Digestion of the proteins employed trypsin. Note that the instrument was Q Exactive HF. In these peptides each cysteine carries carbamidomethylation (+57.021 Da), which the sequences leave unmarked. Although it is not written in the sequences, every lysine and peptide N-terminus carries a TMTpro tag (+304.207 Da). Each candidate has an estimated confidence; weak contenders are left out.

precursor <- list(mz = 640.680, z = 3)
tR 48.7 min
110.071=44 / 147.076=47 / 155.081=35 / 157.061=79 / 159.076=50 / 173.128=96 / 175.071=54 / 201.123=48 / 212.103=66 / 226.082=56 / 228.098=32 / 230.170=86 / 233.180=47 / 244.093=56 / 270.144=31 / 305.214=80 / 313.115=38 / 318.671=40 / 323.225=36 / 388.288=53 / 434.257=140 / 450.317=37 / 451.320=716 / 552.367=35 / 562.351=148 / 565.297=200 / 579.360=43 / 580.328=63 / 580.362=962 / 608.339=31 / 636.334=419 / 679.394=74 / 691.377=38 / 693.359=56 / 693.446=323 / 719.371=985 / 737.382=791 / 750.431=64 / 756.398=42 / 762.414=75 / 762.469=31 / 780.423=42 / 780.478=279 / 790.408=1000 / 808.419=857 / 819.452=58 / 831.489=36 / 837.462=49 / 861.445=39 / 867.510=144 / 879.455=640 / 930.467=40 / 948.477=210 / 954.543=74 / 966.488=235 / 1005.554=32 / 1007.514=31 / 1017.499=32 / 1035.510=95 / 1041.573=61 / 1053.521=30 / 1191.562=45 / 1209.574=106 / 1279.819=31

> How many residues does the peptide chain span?
The peptide is 13 residues long.

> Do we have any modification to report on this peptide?
No.

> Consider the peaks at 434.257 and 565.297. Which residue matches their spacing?
For a gap of 131.040, the match is methionine (M), with residue mass 131.040.

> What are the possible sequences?
EMATAASSSSLEK
ID confidence: very high

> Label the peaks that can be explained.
[(451.320, "y1"), (580.362, "y2"), (693.446, "y3"), (780.478, "y4"), (867.510, "y5"), (954.543, "y6"), (1041.573, "y7"), (434.257, "b1"), (565.297, "b2"), (636.334, "b3"), (737.382, "b4"), (808.419, "b5"), (879.455, "b6"), (966.488, "b7"), (1053.521, "b8"), (562.351, "y2-H2O"), (762.469, "y4-H2O"), (719.371, "b4-H2O"), (790.408, "b5-H2O"), (861.445, "b6-H2O"), (948.477, "b7-H2O"), (1035.510, "b8-H2O"), (1209.574, "b10-H2O"), (608.339, "a3"), (780.423, "a5"), (147.076, "int SS-CO"), (157.061, "int SS-H2O"), (159.076, "int AS"), (173.128, "int SL-CO"), (175.071, "int SS"), (201.123, "int SL"), (305.214, "cleaved tag")]

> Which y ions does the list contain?
y1, y2, y3, y4, y5, y6 and y7.

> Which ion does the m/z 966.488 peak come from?
The peak at m/z 966.488 is b7: the first 7 residues (EMATAAS), charge 1+.

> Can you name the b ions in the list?
b1, b2, b3, b4, b5, b6, b7 and b8.